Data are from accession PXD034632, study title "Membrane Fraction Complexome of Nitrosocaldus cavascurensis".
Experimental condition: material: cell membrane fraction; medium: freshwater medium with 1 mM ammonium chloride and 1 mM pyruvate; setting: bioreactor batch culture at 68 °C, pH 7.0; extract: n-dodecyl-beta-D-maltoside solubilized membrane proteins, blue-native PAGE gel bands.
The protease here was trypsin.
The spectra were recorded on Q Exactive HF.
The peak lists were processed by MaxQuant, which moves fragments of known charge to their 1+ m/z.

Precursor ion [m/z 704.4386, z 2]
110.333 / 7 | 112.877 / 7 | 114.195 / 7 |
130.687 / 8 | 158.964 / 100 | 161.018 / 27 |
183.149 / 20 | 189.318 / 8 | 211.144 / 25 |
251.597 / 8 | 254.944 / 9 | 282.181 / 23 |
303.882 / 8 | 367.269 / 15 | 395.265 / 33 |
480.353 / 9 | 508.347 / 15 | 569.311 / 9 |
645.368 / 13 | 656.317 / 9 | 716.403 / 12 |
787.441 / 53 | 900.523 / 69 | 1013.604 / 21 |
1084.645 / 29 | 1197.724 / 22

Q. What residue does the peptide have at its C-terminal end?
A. R (arginine).

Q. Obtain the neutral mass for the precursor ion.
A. The calculation (m/z − 1.00728) × 2 returns 1406.863 Da.

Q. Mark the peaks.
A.
mz,ion
183.149,a2
211.144,b2
282.181,int(PIA)
367.269,a4
395.265,b4
480.353,a5
508.347,b5
645.368,y6
716.403,y7
787.441,y8
900.523,y9
1013.604,y10
1084.645,y11
1197.724,y12

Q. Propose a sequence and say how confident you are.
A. IPIAILAAAQSAIR
Probability: 99%

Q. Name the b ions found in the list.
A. b2, b4 and b5.